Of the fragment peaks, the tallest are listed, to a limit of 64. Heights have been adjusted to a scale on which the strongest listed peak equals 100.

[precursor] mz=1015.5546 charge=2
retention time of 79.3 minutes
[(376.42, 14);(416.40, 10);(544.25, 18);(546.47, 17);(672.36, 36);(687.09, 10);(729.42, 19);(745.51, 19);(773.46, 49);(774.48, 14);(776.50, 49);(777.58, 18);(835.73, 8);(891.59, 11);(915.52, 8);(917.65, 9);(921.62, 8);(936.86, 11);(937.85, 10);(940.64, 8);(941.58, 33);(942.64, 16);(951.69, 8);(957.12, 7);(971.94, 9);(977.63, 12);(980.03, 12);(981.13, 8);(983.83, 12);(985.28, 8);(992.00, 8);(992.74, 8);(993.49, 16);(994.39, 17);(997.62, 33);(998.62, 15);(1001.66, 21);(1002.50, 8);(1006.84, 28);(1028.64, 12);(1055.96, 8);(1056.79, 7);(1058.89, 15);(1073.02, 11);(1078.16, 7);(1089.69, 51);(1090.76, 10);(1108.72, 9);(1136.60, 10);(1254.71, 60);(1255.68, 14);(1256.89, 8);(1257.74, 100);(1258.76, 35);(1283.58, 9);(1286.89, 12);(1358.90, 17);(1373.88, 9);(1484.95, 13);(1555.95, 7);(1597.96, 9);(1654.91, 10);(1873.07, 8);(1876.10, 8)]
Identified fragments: 376.42 is y1, 546.47 is y3, 776.50 is y5, 891.59 is y6, 992.74 is y7, 1089.69 is y8, 1257.74 is y10, 1358.90 is y11, 416.40 is b1, 544.25 is b2, 672.36 is b3, 773.46 is b4, 941.58 is b6, 1254.71 is b9, 1555.95 is b12, 1654.91 is b13, 1597.96 is y13-NH3, 745.51 is a4, 1006.84 is parent-H2O++, 774.48 is b4 iso1, 777.58 is y5 iso1, 942.64 is b6 iso1, 1090.76 is y8 iso1, 1255.68 is b9 iso1, 1258.76 is y10 iso1
Candidate: (tmt)-WQQTPAPTDTEAVK(tmt) 99%
Chemical formula: C85[13C]8H146N20[15N]2O28; Theoretical neutral mass: 2029.0886 Da; Precursor error: +3.0 ppm; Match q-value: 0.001; Species: Homo sapiens; Order taken from the database: P5-A6, T10-E11

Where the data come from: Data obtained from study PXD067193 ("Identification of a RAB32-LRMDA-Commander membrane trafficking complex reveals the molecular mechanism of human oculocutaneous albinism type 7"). The biological material was derived from Homo sapiens. The sample: material: GFP-trap pulldown from cultured cells; treatment: GFP-trap pull-down; method: TMT 10plex, high-pH fractionated, SPS-MS3, Proteome Discoverer result file. The peptides come from proteins digested with trypsin. The method of fragmentation was CID. Fragment tolerance: 0.5 m/z.